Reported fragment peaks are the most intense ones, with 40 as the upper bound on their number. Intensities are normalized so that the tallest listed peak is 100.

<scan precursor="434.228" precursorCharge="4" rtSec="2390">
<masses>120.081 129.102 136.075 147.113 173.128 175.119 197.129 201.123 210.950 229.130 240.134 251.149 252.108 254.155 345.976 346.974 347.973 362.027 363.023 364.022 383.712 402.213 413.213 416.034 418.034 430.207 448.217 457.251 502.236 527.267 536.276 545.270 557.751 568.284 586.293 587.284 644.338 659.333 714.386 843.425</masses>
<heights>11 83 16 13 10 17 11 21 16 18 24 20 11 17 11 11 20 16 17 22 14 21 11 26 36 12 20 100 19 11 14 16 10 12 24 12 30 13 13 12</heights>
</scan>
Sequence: VLHNAQEVEKEPGQR
Chance of being right: 90%
Modified residues: none; Chemical formula: C73H120N24O25; Share of listed intensity explained: 31%; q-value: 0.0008; Protein: DNA ligase 3 (LIG3, P49916)
Assigned peaks: y4 457.251 | y5 586.293 | b9-NH3 2+ 502.236 | y4 2+ 229.130 | y1 175.119 | y9 2+ 536.276 | y6 714.386 | y5-H2O 568.284 | y7 843.425 | y9-H2O 2+ 527.267 | y7-H2O 2+ 413.213

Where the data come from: The sample is from Homo sapiens. The sample: strain: MiaPaCa-2; material: cell lysate immunoprecipitate; genotype: GFP-NUPR1 overexpression; treatment: control (complete DMEM); time: 24 h; extract: anti-GFP immunoprecipitation (GFP-Trap). The proteins had been digested by trypsin. Acquired on Q Exactive Plus with HCD.